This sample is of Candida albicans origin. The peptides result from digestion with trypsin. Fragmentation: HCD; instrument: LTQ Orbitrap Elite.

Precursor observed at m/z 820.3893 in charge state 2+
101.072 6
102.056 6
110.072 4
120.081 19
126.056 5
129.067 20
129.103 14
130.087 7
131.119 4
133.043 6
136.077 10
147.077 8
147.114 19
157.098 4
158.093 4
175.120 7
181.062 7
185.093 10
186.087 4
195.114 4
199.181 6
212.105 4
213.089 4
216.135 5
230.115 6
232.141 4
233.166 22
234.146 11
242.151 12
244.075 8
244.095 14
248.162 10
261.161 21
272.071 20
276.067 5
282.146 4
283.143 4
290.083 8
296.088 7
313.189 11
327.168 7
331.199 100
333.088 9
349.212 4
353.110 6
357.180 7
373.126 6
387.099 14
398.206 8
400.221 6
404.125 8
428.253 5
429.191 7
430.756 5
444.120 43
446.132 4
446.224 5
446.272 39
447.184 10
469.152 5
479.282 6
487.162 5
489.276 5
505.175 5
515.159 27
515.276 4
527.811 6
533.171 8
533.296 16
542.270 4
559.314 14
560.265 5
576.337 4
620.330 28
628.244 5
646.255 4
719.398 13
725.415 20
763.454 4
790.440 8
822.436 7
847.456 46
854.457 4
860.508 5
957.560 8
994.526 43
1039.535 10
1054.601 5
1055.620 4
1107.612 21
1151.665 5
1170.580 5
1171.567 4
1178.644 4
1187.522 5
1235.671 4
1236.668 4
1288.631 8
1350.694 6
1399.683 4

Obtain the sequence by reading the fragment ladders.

A precursor at m/z 820.3893 with charge 2+ means a neutral mass of 1638.764 Da.

Starting from water plus a proton (19.018), the y series reads from the C-terminus:
y1 147.114: +128.096 = K
y2 248.162: +101.048 = T
y3 349.212: +101.050 = T
y5 533.296: +184.084 = tentatively P + S, order unknown
y6 620.330: +87.034 = S
y7 719.398: +99.068 = V
y8 790.440: +71.042 = A
y9 847.456: +57.016 = G
y10 994.526: +147.070 = F
y11 1107.612: +113.086 = L/I
y12 1178.644: +71.032 = A
y13 1235.671: +57.027 = G
y14 1350.694: +115.023 = D
From the end of the y ladder to the whole peptide (MH+): 289.08 = tentatively C(+57.02) + E, order unknown

b series read N-terminus first; origin at a proton (1.007):
b2 290.083: +289.076 = tentatively C(+57.02) + E, order unknown
b? 533.171: +243.088 = tentatively D + Q, or E + N, or G + W, order unknown
b? 646.255: +113.084 = L/I

These singly charged ions give only part of the sequence: {289.076}DGALFGAVS{184.084}TTK. L is written for L/I.

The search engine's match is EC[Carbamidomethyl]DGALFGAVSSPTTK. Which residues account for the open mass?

EC[Carbamidomethyl] accounts for the 289.076 gap (calc. 289.073).
SP accounts for the 184.084 gap (calc. 184.085).
The peptide's calculated mass is 1638.756 Da.

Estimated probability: 99%
Peak assignments: 147.11 is y1; 248.16 is y2; 349.21 is y3; 533.30 is y5; 620.33 is y6; 719.40 is y7; 790.44 is y8; 847.46 is y9; 994.53 is y10; 1107.61 is y11; 1178.64 is y12; 1235.67 is y13; 1350.69 is y14; 290.08 is b2; 533.17 is b5; 646.26 is b6; 129.10 is y1-H2O; 130.09 is y1-NH3; 331.20 is y3-H2O; 428.25 is y4-H2O; 272.07 is b2-H2O; 387.10 is b3-H2O; 444.12 is b4-H2O; 515.16 is b5-H2O; 628.24 is b6-H2O; 102.06 is a1; 505.18 is a5; 101.07 is GA-CO internal; 129.07 is GA internal; 157.10 is SP-CO internal; 185.09 is SP internal; 233.17 is LF-CO internal; 242.15 is GAL internal; 244.10 is DGA internal; 261.16 is LF internal; 276.07 is C[Carbamidomethyl]D internal; 333.09 is C[Carbamidomethyl]DG internal; 357.18 is DGAL internal; 404.13 is C[Carbamidomethyl]DGA internal; 120.08 is immonium F; 133.04 is immonium C(cam); 1236.67 is y13 M+1